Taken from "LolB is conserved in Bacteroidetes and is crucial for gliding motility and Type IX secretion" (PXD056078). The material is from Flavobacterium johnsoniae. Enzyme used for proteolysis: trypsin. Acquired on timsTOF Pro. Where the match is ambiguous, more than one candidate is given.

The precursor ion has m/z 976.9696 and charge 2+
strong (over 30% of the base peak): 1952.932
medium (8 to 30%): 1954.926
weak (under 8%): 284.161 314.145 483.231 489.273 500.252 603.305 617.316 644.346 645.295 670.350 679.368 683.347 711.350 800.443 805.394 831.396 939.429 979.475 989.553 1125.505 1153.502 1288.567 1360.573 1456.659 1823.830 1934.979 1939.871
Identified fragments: 489.273 is y5+ | 603.305 is y6+ | 1153.502 is y12+ | 1456.659 is y15+ | 644.346 is b7+ | 800.443 is b9+ | 683.347 is b8-H2O+ | 1952.932 is precursor+
Rank 1: TPLGGAFGVSGGDSFNVGEGK
Match probability: 90%
Mods: none; Chemical formula: C85H129N23O30; Monoisotopic mass: 1951.9276 Da; Matched intensity: 67%; Bond coverage: 5 of 20; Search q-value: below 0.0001; Protein match: TonB-dependent receptor (Fjoh_0545, A5FMJ2); Residues: 299-319; Organism: Flavobacterium johnsoniae; Measured neutral mass: 1951.925 Da